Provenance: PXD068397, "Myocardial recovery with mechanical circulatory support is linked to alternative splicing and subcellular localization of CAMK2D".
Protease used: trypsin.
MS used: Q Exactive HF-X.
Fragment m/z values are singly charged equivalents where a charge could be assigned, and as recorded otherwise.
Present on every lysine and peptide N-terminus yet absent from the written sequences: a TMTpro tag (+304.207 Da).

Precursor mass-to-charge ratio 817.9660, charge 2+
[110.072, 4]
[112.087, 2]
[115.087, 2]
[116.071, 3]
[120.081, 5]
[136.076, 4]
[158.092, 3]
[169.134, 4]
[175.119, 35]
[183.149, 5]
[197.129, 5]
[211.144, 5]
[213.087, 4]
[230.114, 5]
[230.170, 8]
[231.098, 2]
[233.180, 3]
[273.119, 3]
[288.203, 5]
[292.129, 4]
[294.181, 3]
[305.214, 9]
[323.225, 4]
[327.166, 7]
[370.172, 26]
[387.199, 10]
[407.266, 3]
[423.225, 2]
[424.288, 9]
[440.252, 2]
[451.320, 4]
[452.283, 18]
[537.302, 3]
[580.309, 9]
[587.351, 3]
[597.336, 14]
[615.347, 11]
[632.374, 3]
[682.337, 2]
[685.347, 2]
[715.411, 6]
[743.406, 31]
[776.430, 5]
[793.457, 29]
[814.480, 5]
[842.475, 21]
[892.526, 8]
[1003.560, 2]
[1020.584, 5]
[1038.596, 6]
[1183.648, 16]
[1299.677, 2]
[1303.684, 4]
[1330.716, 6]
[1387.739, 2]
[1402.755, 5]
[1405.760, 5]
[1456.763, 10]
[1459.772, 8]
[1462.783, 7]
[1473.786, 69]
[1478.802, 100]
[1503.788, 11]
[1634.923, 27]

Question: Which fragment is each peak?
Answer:
y1	175.119
y3	387.199
y5	597.336
y7	793.457
y8	892.526
y9	1020.584
y10	1183.648
b1	452.283
b2	615.347
b3	743.406
b4	842.475
b6	1038.596
y1-NH3	158.092
y2-NH3	273.119
y3-NH3	370.172
y5-NH3	580.309
y7-NH3	776.430
y9-NH3	1003.560
a1	424.288
a2	587.351
a3	715.411
a4	814.480
precursor	1634.923
int VP-CO	169.134
int PL-CO	183.149
int VP	197.129
int PL	211.144
int PD	213.087
int YQ	292.129
int PVP	294.181
int PVPL	407.266
int PLPD	423.225
imm. R-NH3	112.087
imm. F	120.081
imm. Y	136.076
intact tag	305.214

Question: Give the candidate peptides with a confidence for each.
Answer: FYQVPVPLPDR
Confidence in the match: almost certain

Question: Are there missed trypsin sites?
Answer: Count: 0.

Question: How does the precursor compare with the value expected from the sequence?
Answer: The error is +1.3 ppm relative to the theoretical m/z of 817.9649.

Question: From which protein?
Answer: Small ribosomal subunit protein uS7m (MRPS7, Q9Y2R9), residues 167 to 177.

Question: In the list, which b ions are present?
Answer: b1, b2, b3, b4 and b6.